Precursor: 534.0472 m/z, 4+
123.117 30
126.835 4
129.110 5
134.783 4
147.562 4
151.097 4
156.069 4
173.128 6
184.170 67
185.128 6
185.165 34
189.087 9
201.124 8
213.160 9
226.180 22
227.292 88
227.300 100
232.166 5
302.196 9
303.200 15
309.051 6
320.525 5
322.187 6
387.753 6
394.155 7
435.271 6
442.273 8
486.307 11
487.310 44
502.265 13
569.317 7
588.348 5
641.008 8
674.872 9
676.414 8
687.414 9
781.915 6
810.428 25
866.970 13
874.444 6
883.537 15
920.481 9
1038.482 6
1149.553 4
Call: LVTSIGDVVNHDPVVGDRLK
Probability correct: 0.90
Also possible: none found
PTMs: none
Mass error: +0.3 ppm
Explained intensity: 21%
Order taken from the database: L1-V2, T3-S4, D7-V8, V9-D12, P13-V14, G16-K20
Interpreted peaks: [(588.348, "y5"), (687.414, "y6"), (883.537, "y8"), (442.273, "y8 2+"), (674.872, "y12 2+"), (781.915, "y14 2+"), (810.428, "y15 2+"), (866.970, "y16 2+"), (641.008, "y18 3+"), (213.160, "b2"), (185.165, "a2")]

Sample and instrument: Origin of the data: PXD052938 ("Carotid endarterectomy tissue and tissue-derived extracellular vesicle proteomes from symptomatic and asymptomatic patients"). Sample source (organism): Homo sapiens. Enzymatic digestion was performed using trypsin. Fragmentation by HCD; spectra measured on Orbitrap Exploris 480.